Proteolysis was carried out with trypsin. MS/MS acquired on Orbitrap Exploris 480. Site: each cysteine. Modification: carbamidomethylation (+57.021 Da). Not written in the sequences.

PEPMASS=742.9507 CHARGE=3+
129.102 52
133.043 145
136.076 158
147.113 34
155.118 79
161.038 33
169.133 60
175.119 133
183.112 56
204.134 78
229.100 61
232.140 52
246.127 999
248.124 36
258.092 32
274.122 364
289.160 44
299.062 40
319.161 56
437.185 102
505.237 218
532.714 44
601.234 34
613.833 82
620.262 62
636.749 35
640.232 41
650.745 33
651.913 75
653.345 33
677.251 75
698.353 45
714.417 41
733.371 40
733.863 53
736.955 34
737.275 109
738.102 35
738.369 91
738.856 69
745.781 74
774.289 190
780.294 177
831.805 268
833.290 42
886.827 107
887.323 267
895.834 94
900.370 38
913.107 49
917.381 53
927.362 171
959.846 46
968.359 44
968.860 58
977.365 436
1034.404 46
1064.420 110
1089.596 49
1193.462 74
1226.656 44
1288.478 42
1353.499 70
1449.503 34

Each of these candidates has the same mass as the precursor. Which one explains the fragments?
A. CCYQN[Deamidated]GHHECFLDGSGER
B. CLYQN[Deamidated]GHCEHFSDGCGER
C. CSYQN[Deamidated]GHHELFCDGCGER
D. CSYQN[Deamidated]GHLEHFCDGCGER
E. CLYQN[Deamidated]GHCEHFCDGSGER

Candidate E: CLYQN[Deamidated]GHCEHFCDGSGER. b and y ion matches: 3 for A, 16 for B, 1 for C, 1 for D and 18 for E.

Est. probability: 0.99
Marked peaks: a1 = 133.043; imm. Y = 136.076; y1 = 175.119; a2 = 246.127; b2 = 274.122; b3 = 437.185; y5 = 505.237; y9++ = 532.714; y6 = 620.262; b10++ = 650.745; y16+++ = 651.913; y11++ = 677.251; prec-NH3+++ = 737.275; y12++ = 745.781; y13++ = 774.289; y7 = 780.294; y14++ = 831.805; y15-H2O++ = 886.827; y15-NH3++ = 887.323; y15++ = 895.834; y8 = 927.362; y16-H2O++ = 968.359; y16-NH3++ = 968.860; y16++ = 977.365; y9 = 1064.420; y10 = 1193.462; y11 = 1353.499